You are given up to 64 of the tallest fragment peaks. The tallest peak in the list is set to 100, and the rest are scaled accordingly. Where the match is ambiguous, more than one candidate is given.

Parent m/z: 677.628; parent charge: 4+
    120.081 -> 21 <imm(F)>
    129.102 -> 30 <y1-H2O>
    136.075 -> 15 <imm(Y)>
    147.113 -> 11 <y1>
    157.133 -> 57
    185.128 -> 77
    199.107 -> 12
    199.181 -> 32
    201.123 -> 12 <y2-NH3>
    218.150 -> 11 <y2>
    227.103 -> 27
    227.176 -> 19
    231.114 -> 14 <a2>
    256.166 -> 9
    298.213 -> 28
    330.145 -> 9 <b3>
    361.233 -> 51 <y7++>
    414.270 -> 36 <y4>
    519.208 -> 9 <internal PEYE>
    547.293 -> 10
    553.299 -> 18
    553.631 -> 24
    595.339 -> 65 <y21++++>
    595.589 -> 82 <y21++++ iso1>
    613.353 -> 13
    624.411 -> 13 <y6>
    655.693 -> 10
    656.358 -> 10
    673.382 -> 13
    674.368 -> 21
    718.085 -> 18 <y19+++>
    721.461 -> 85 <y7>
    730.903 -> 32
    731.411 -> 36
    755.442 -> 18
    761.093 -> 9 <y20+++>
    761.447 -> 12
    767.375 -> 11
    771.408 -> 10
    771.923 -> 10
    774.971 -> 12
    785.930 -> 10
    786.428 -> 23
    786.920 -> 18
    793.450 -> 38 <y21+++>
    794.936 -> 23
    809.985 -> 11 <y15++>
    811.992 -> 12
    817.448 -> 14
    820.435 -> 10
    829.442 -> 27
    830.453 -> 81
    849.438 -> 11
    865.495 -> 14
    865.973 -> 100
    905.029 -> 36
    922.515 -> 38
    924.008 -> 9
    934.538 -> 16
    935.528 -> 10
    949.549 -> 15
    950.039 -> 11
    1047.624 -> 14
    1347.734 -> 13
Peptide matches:
* (-17.03)-QFAPEYEKIANILKDKDPPIPVAK [90%]
Elemental formula: C127H199N29O36
Intensity explained: 35%
From protein: Protein disulfide-isomerase A4 (PDIA4, P13667)
Taxon: Homo sapiens
Precursor neutral mass: 2706.483 Da
Order not shown by the fragments: Q1-A3, Y6-I9, A10-D17, P19-I20, P21-V22

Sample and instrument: The sample was sourced from Homo sapiens. Experimental condition: material: FFPE prostate tissue; extract: whole cell protein extract; method: super-SILAC spike-in, SAX fractionation, Q Exactive. enzyme=trypsin. Fragment ions were generated by HCD.